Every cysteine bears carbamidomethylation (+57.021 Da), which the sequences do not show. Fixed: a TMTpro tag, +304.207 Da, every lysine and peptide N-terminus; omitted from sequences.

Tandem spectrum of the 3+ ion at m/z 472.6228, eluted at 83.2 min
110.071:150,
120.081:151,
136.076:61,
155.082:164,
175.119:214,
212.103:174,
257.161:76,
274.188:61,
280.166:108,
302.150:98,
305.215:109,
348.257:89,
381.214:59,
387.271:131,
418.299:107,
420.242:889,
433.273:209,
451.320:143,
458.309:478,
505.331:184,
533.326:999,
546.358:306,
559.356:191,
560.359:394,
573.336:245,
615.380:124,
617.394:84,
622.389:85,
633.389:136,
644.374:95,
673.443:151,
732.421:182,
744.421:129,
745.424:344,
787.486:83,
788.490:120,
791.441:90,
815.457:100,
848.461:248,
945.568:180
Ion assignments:
- 175.12: y1
- 274.19: y2
- 387.27: y3
- 458.31: y4
- 559.36: y5
- 420.24: b1
- 533.33: b2
- 744.42: b4
- 257.16: y2-NH3
- 505.33: a2
- 212.10: internal-PN
- 305.22: cleaved tag
Peptide call: DIPNLTALVR
Est. probability: 99%
Backbone bonds with an ion: 8 of 9; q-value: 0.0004; Neutral mass: 1414.847 Da

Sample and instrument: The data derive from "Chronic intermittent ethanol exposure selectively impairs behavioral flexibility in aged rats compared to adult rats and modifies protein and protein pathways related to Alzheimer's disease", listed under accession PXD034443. Source organism: Rattus norvegicus. Sample conditions: material: hippocampus; time: aged (70 weeks old at start); tmt mix: ethanol gavage and water gavage rats; fraction: 10. The protease used was trypsin. Acquired on Q Exactive HF.